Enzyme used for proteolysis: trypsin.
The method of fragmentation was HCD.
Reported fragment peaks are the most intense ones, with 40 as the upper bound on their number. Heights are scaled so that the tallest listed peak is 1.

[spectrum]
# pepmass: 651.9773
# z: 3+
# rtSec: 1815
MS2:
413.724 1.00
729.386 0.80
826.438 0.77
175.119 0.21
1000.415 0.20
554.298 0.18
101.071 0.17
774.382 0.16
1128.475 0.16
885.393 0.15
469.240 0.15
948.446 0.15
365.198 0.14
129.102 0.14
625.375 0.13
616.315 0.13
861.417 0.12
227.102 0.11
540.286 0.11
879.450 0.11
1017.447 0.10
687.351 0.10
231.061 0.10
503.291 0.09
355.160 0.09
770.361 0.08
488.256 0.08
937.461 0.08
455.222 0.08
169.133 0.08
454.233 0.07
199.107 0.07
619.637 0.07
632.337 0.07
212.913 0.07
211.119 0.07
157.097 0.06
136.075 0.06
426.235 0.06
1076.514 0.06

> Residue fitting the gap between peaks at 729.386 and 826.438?
The gap is 97.052, which matches proline (P), residue mass 97.053.

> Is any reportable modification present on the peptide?
None to report.

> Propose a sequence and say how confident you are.
1. VPTQQSEDDQPPEEAKR [98%]

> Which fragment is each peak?
y7++ 413.724
y6 729.386
y7 826.438
y1 175.119
b9 1000.415
b5 554.298
immonium Q 101.071
b10 1128.475
b8 885.393
y8-NH3++ 469.240
y6++ 365.198
int. PE 227.102
int. DD 231.061
y4 503.291
b7 770.361
y8-NH3 937.461
int. PTQQ 455.222
a2 169.133
int. PT 199.107
y5 632.337
b4 426.235
Apparently also in the isolation window: ARPSQLPEQSSSAQQNAR, 3+, precursor 652.33. Ions: y4 488.256, b5 540.286, y5 616.315, y6 687.351, y7 774.382, y8 861.417, y9 948.446, y10 1076.514